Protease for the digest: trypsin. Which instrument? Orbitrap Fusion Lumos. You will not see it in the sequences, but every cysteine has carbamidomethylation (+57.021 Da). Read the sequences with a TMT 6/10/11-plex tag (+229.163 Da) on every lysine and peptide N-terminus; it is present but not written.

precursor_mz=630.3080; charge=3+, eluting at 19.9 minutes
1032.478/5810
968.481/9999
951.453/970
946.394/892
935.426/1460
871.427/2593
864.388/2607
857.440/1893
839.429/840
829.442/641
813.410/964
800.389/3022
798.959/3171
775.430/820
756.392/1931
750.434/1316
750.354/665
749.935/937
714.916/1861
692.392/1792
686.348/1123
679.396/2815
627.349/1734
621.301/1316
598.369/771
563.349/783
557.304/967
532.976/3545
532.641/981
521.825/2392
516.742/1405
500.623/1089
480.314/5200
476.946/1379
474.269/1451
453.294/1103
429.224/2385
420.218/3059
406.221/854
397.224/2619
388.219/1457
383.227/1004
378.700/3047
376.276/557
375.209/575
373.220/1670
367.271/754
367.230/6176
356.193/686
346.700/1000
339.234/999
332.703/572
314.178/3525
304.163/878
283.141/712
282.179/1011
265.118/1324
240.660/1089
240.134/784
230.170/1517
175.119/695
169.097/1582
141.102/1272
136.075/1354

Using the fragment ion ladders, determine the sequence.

For precursor m/z 630.3080 and charge 3+: neutral mass 1887.902 Da.

With water plus a proton (19.018) as the starting point, the y ladder from the C-terminus reads:
y1 175.119: +156.101 = R
y3 373.220: +198.101 = maybe P + T; order not shown
y4 474.269: +101.049 = T
y5 621.301: +147.032 = M(+15.99)
y7 864.388: +243.087 = maybe D + Q, or E + N, or G + W; order not shown
y8 935.426: +71.038 = A
y9 1032.478: +97.052 = P
From the end of the y ladder to the whole peptide (MH+): 856.43 = residues not identified by this step

b ladder as read from the N-terminus, with a proton (1.007) as the base:
b1 367.230: +366.223 = H with the terminal +229.16
b2 480.314: +113.084 = L/I
b3 627.349: +147.035 = M(+15.99)
b4 756.392: +129.043 = E
b5 857.440: +101.048 = T

These singly charged ions give only part of the sequence: HLM[Oxidation]ETPA[243.087]M[Oxidation]T[198.101]R. I and L are not distinguished.

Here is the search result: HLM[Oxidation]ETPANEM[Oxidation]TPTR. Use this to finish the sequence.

243.087: NE, 243.086 by calculation
198.101: PT, 198.100 by calculation
Total: 1887.902 Da calculated, 1887.902 Da from the precursor.

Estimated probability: 99%
Fragment matches:
968.48,y9-CH4SO
367.23,b1
1032.48,y9
480.31,b2
314.18,b3++
420.22,b5-H2O++
378.70,b4++
800.39,y7-CH4SO
864.39,y7
871.43,y8-CH4SO
429.22,b5++
756.39,b4
857.44,b5
692.39,b4-CH4SO
627.35,b3
373.22,y3
169.10,int. PA
230.17,tag ion
935.43,y8
474.27,y4
516.74,y9++
621.30,y5
141.10,int. PA-CO
686.35,y6-CH4SO
240.66,b2++
339.23,a1
557.30,y5-CH4SO
839.43,b5-H2O
563.35,b3-CH4SO
283.14,int. PAN
175.12,y1
356.19,y3-NH3
829.44,a5